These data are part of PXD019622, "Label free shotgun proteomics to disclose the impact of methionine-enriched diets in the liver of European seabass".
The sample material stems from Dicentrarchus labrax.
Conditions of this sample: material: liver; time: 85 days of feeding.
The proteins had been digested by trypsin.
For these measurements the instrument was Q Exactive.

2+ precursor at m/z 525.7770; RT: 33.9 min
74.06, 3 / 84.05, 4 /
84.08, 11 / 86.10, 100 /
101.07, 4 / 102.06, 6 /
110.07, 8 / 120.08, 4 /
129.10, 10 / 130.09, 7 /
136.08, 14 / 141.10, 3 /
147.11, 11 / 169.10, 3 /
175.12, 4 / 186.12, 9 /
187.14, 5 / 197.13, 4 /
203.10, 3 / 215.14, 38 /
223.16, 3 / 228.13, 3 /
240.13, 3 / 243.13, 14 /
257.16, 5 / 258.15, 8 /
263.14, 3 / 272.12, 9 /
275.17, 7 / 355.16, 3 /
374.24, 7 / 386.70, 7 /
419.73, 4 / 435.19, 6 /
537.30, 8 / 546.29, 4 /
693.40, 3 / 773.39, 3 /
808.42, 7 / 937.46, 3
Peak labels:
147.11  y1
275.17  y2
374.24  y3
537.30  y4
693.40  y6
808.42  y7
937.46  y8
243.13  b2
129.10  y1-H2O
130.09  y1-NH3
257.16  y2-H2O
258.15  y2-NH3
215.14  a2
228.13  internal VQ
263.14  internal VY
272.12  internal DGV
435.19  internal DGVY
84.05  imm E-H2O
84.08  imm K-NH3
86.10  imm L/I
101.07  imm Q
102.06  imm E
136.08  imm Y
ID: LEDGVYVQK
Posterior probability: 0.99
Monoisotopic mass: 1049.5393 Da; Mass error: +0.1 ppm; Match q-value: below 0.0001; Protein's organism: Dicentrarchus labrax; Order not shown by the fragments: G4-V5